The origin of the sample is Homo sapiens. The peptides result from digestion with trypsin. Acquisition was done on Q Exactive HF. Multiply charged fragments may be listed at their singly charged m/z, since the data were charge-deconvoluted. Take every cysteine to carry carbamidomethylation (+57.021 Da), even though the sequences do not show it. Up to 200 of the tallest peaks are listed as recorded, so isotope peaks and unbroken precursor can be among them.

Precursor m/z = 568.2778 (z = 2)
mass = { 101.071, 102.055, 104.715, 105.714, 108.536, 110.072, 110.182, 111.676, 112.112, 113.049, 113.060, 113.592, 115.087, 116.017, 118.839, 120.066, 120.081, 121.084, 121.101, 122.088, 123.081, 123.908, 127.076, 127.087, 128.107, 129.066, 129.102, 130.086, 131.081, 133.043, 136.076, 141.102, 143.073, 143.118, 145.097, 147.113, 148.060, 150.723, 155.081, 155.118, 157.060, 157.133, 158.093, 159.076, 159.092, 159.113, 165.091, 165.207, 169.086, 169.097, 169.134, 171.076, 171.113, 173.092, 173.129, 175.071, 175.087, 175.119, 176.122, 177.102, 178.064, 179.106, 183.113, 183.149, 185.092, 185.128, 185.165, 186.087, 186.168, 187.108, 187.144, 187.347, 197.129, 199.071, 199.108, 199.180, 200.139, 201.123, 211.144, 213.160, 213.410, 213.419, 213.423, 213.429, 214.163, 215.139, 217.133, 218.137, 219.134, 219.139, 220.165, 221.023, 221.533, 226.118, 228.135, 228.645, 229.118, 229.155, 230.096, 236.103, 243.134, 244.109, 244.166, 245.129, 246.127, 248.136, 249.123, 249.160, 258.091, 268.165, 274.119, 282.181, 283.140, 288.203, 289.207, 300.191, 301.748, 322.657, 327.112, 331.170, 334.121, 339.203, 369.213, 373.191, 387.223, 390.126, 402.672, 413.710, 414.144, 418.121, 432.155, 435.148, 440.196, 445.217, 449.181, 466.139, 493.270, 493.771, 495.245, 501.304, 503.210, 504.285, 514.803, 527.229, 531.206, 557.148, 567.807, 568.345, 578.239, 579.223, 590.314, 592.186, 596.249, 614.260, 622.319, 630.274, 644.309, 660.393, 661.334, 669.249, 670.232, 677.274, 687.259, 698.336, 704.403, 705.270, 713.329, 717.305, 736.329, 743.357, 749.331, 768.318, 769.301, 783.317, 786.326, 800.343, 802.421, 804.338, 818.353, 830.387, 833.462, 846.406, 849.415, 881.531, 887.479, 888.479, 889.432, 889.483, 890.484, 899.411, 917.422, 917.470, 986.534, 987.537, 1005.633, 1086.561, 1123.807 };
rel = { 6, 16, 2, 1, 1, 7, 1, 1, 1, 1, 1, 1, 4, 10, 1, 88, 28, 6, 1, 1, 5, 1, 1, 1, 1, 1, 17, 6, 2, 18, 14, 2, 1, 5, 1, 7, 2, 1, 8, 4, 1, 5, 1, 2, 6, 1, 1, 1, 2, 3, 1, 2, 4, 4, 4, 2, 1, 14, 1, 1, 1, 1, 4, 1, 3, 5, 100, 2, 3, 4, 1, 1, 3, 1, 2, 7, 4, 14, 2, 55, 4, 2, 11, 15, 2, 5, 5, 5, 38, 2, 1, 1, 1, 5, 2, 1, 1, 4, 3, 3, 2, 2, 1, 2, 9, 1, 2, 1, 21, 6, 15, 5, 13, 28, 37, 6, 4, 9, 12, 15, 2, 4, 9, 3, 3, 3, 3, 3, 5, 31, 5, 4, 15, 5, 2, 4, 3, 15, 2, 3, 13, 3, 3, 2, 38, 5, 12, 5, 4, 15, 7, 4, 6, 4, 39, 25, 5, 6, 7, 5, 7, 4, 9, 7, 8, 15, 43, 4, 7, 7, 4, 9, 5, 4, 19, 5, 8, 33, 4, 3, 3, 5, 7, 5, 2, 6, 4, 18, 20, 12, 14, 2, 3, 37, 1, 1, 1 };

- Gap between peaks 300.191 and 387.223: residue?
  It works out to 87.032, which fits serine (S) (residue mass 87.032).

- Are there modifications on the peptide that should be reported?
  No modification to report.

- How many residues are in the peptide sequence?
  Its length is 10 residues.

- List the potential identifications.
  LVSSPCCIVT
Conf.: secure, 99%

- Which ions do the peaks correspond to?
  - 120.066: y1
- 219.134: y2
- 749.331: y6
- 213.160: b2
- 300.191: b3
- 387.223: b4
- 644.309: b6
- 804.338: b7
- 917.422: b8
- 102.055: y1-H2O
- 201.123: y2-H2O
- 818.353: y7-H2O
- 282.181: b3-H2O
- 369.213: b4-H2O
- 786.326: b7-H2O
- 899.411: b8-H2O
- 185.165: a2
- 889.432: a8
- 373.191: int CIV
- 418.121: int PCC
- 432.155: int SSPC
- 531.206: int PCCI
- 630.274: int PCCIV
- 133.043: Imm-C(cam)
- 186.168: a2 13C

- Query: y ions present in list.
  y1, y2 and y6.

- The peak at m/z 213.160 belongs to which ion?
  At m/z 213.160: b2, corresponding to the first 2 residues (LV), charge 1+.

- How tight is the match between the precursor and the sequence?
  The calculated m/z is 568.2779, so the error is -0.2 ppm.

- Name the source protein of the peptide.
  Heat shock protein HSP 90-beta (HSP90AB1, P08238), residues 584 to 593 (other genes whose proteins hold it: 1).